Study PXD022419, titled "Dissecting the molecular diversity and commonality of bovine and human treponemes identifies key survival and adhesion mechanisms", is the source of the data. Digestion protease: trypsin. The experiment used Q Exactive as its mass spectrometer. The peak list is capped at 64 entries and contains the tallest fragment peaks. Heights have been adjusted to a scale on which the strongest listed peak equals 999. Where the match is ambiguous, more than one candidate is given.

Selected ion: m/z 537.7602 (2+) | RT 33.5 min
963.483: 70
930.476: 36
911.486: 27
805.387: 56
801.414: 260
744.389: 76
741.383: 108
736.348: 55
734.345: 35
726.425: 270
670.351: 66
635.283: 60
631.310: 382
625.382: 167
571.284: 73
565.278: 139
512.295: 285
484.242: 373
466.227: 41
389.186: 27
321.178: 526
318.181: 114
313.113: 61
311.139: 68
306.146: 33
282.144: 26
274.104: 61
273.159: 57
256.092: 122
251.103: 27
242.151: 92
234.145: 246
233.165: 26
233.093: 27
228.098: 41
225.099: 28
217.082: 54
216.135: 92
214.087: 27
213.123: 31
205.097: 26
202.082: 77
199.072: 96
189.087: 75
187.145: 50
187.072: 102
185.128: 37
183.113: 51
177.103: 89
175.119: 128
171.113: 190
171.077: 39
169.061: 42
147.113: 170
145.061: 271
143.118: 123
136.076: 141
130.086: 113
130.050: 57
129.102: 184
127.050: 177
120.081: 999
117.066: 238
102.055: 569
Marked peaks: 147.113 is y1 | 234.145 is y2 | 321.178 is y3 | 484.242 is y4 | 631.310 is y5 | 744.389 is y6 | 801.414 is y7 | 145.061 is b2 | 274.104 is b3 | 129.102 is y1-H2O | 130.086 is y1-NH3 | 216.135 is y2-H2O | 466.227 is y4-H2O | 127.050 is b2-H2O | 256.092 is b3-H2O | 313.113 is b4-H2O | 117.066 is a2 | 143.118 is int(GL-CO) | 169.061 is int(EG-H2O) | 171.113 is int(GL) | 187.072 is int(EG) | 189.087 is int(SE-CO) | 199.072 is int(SE-H2O) | 217.082 is int(SE) | 233.093 is int(YS-H2O) | 251.103 is int(YS) | 311.139 is int(FY) | 318.181 is int(GLF) | 102.055 is E immonium | 120.081 is F immonium | 136.076 is Y immonium
Match: GSEGLFYSSK
Posterior probability: 0.99
Formula: C48H71N11O17 | Matched intensity: 72% | Backbone bonds with an ion: 8 of 9 | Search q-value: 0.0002 | From protein: NADH oxidase (TPE_0842, S5ZYX1)
Probable co-eluting peptide: SGGFTISHLR, charge 2, m/z 537.79; its peaks: 175.119 is y1 | 202.082 is b3 | 512.295 is y4 | 625.382 is y5 | 726.425 is y6